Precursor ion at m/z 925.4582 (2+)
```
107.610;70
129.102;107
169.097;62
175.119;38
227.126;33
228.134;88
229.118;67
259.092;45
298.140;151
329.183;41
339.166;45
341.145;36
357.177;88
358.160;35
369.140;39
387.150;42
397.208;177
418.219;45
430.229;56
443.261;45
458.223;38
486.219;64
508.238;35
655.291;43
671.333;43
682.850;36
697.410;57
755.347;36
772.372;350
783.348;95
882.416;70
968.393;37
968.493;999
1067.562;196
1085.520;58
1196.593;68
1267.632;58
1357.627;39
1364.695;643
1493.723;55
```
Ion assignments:
175.119  y1 +R
418.219  y3 +GW
772.372  y6 +PEQ
968.493  y8 +PV
1067.562  y9 +V
1267.632  y11 +AE
1364.695  y12 +P
682.850  y12++
1493.723  y13 +E
228.134  b3 +GAV
357.177  b4 +E
486.219  b5 +E
783.348  b8 +PAE
882.416  b9 +V
755.347  y6-NH3
339.166  b4-H2O
329.183  a4
458.223  a5
169.097  internal PA
229.118  internal VE
259.092  internal EE
298.140  internal EPA
358.160  internal VEE
397.208  internal PAEV
Candidate: GAVEEPAEVPVPEQGWR (prob. 99%)
Chemical formula: C82H124N22O27; Precursor error: +0.7 ppm; Explained intensity: 81%; Backbone bonds with an ion: 9 of 16; Protein match: Malonate--CoA ligase ACSF3, mitochondrial (ACSF3, Q4G176); Residues: 177-193; Precursor neutral mass: 1848.902 Da; Specificity: one end was not made by the enzyme

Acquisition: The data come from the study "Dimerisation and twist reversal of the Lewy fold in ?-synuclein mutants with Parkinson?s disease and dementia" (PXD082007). The sample analysed here came from Homo sapiens. Recorded for this sample: material: brain; extract: sarkosyl-insoluble fraction; clinical group: Parkinson's disease; method: label-free LC-MS/MS, Q Exactive Plus. Proteins were digested with trypsin. The method of fragmentation was HCD.